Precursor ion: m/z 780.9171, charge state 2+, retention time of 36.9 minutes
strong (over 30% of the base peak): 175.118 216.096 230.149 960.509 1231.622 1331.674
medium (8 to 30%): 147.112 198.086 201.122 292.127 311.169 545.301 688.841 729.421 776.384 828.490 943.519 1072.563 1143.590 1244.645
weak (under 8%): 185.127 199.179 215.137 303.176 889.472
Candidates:
* TKSTAEDVAIELAGR (0.99)
Calculated monoisotopic mass: 1559.8155 Da; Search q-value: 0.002; Order not shown by the fragments: T1-K2, A9-I10, E11-L12, A13-G14
Ion assignments:
mz,ion
175.118,y1
185.127,int AI
230.149,b2
303.176,y3
545.301,y5
729.421,y7
828.490,y8
943.519,y9
1072.563,y10
1143.590,y11
1244.645,y12
1331.674,y13

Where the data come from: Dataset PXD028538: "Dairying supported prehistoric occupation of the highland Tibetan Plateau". Paleoproteomic study of ancient dental calculus from 40 individuals at archaeological sites across the interior Tibetan Plateau, spanning the late Neolithic to the Imperial period, to trace the onset of dairy consumption. Individuals were grouped by whether they came from arable or non-arable (high-altitude steppe) regions. Extraction blanks and ancient sheep bone positive controls were processed with each of five extraction batches. Sample conditions: extract: SP3 protein extraction, tryptic peptides. The proteins underwent trypsin digestion. The mass spectrometer used for acquisition was Q Exactive.